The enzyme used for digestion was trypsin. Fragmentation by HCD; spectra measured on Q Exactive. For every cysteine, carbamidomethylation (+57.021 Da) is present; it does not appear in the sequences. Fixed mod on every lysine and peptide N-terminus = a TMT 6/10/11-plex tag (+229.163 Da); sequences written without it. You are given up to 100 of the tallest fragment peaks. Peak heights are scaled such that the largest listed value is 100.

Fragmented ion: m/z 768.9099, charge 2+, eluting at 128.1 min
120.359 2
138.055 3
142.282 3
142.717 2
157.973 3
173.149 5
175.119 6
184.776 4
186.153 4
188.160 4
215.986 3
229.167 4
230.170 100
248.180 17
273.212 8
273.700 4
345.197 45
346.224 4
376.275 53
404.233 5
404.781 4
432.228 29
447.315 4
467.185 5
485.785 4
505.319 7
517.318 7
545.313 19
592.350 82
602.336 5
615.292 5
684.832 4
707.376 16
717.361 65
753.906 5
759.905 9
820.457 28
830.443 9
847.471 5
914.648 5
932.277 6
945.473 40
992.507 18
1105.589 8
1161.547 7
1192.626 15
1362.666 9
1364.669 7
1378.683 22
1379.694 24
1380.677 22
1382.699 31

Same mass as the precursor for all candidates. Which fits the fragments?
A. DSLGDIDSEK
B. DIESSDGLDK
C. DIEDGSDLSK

A fits best.

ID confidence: firm, 99%
Peak labels: 230.170 [cleaved tag]; 345.197 [b1]; 376.275 [y1]; 404.233 [a2]; 432.228 [b2]; 505.319 [y2]; 517.318 [a3]; 545.313 [b3]; 592.350 [y3]; 602.336 [b4]; 707.376 [y4]; 717.361 [b5]; 759.905 [parent-H2O(2+)]; 820.457 [y5]; 830.443 [b6]; 945.473 [b7]; 992.507 [y7]; 1105.589 [y8]; 1161.547 [b9]; 1192.626 [y9]